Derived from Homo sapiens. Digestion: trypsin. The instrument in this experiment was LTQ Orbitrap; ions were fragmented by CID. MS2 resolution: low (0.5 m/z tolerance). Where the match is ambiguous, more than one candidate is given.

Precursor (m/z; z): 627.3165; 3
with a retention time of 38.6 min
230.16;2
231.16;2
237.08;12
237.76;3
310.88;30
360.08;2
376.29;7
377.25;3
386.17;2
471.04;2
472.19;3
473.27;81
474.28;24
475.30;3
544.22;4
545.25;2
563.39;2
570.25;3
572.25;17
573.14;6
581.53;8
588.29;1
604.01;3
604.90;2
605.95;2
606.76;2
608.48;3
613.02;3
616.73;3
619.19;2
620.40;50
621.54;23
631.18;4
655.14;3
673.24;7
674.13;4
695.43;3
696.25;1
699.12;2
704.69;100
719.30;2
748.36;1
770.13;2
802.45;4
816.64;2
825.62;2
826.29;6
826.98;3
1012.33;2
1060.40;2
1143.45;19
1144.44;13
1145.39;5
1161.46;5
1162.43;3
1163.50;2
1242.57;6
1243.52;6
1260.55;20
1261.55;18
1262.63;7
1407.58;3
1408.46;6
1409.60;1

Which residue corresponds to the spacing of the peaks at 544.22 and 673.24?
The match is glutamate (E): gap 129.02, residue mass 129.04.

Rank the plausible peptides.
1. TEEIAEEEETVFPK(+229.16) | 0.99

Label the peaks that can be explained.
y1 = 376.29; y3 = 620.40; y3(2+) = 310.88; b2 = 231.16; b5 = 544.22; b6 = 673.24; b9 = 1060.40; b10 = 1161.46; b10(2+) = 581.53; b11 = 1260.55; b12 = 1407.58; b10-H2O = 1143.45; b10-H2O(2+) = 572.25; b11-H2O = 1242.57; y2(2+) or b4(2+) = 237.08; b4 or y2 = 473.27; y10(2+) or b12(2+) = 704.69; y1+i = 377.25; b5+i = 545.25; y3+i = 621.54; b6+i = 674.13; b10-H2O+i = 1144.44; b10+i = 1162.43; b11+i = 1261.55